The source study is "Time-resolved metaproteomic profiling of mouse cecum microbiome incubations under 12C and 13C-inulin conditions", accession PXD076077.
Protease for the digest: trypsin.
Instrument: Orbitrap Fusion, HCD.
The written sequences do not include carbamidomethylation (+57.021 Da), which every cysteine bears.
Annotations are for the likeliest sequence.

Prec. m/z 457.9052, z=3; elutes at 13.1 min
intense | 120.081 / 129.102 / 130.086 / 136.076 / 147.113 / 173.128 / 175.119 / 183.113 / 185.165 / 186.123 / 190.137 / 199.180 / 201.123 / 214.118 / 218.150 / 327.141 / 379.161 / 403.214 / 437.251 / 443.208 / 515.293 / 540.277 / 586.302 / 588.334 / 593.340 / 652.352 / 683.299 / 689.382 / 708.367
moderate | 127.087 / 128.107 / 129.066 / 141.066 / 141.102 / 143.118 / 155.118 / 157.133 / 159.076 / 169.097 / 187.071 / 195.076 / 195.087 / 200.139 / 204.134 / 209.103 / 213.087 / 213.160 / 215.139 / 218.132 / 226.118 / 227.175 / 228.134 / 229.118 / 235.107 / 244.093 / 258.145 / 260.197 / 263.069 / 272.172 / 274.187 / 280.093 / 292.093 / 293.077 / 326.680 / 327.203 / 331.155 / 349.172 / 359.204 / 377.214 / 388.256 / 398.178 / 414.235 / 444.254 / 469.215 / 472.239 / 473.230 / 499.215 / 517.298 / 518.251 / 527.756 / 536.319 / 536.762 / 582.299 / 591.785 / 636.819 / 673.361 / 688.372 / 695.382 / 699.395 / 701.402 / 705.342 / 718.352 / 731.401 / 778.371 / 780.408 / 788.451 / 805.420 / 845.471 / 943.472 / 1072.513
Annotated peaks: 175.12 -> y1 +R | 272.17 -> y2 +P | 444.25 -> y4 +TA | 515.29 -> y5 +A | 652.35 -> y6 +H | 326.68 -> y6²⁺ | 780.41 -> y7 +Q | 943.47 -> y8 +Y | 472.24 -> y8²⁺ | 1072.51 -> y9 +E | 536.76 -> y9²⁺ | 636.82 -> y11²⁺ +TV | 201.12 -> b2 +VT | 214.12 -> y4-NH3²⁺ | 527.76 -> y9-H2O²⁺ | 183.11 -> b2-H2O | 173.13 -> a2 | 136.08 -> immonium Y
Likeliest peptide: VTVEYQHATAPR 99%
Molecular formula: C60H94N18O19; Monoisotopic mass: 1370.6943 Da; Precursor mass error: -0.4 ppm; Backbone bonds with an ion: 10 of 11; Precursor neutral mass: 1370.694 Da; Order not shown by the fragments: T9-A10